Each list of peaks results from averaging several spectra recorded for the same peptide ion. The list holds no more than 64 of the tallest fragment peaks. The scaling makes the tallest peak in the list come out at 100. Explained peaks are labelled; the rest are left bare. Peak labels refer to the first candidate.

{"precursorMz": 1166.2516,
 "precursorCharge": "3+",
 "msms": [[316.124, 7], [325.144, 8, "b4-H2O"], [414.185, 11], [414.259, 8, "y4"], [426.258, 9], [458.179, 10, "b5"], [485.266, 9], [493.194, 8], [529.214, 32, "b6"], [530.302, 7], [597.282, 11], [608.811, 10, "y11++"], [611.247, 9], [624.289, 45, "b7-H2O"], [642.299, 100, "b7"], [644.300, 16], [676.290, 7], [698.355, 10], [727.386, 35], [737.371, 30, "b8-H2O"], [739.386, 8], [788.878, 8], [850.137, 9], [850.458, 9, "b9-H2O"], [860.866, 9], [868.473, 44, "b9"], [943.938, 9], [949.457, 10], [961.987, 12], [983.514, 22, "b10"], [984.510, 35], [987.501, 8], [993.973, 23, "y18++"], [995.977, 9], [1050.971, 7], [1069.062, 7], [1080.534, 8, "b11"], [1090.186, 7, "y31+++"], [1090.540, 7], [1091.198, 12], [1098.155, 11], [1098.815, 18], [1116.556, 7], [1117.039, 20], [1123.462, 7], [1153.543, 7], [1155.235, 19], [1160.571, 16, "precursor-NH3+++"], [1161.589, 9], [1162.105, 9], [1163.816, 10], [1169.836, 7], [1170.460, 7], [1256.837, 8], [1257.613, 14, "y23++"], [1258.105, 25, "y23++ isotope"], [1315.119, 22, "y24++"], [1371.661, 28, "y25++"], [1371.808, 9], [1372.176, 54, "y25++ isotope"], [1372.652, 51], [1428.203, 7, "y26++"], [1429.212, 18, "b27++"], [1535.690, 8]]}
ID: EVGGDALIIDPSVMITPNVETEFDGEKPEPAKV (confidence 90%)
Elemental formula: C154H246N36O54S | Backbone bonds with an ion: 12 of 32 | Residues the ladder does not order: E1-V2, G3-D5, S12-I15, T16-E22, F23-K27, P28-E29, P30-V33

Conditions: Origin (species): Zea mays. Ion dissociation was performed by CID.